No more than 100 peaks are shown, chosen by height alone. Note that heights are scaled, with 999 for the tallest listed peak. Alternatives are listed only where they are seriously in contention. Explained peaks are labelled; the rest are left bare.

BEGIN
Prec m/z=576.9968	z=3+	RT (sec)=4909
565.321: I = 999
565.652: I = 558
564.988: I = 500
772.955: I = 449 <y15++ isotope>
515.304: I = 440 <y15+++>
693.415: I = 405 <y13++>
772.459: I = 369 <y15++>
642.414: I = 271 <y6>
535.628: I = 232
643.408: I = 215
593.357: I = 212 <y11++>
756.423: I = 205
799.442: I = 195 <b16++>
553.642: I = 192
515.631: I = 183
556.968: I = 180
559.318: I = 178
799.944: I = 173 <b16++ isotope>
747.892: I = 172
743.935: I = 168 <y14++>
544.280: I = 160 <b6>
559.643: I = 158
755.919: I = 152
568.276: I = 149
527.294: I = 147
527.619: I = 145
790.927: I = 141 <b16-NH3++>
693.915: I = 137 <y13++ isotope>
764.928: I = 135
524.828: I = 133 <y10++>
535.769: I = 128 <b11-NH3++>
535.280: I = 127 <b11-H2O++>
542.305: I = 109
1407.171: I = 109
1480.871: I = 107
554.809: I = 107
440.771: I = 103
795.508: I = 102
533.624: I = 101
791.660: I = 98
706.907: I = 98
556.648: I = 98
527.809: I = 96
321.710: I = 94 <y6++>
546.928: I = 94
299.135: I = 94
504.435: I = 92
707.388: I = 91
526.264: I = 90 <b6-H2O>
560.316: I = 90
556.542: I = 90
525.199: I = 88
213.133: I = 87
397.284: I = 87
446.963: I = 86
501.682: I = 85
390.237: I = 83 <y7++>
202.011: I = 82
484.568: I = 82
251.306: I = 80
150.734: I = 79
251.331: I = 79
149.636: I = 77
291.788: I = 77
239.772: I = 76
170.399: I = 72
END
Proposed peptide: ANGTTVHVGIHPSKVVI (0.99)
Elemental formula: C77H129N23O22
Calculated mass: 1727.9683 Da
Bonds covered: 8 of 16
Measured neutral mass: 1727.969 Da

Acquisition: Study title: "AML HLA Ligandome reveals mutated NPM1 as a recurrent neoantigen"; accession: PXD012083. Derived from Homo sapiens. Recorded for this sample: material: peripheral blood mononuclear cells; clinical group: acute myeloid leukemia; extract: HLA-bound peptides (immunoprecipitation). Protease treatment was omitted before the peptides were measured. These are CID spectra.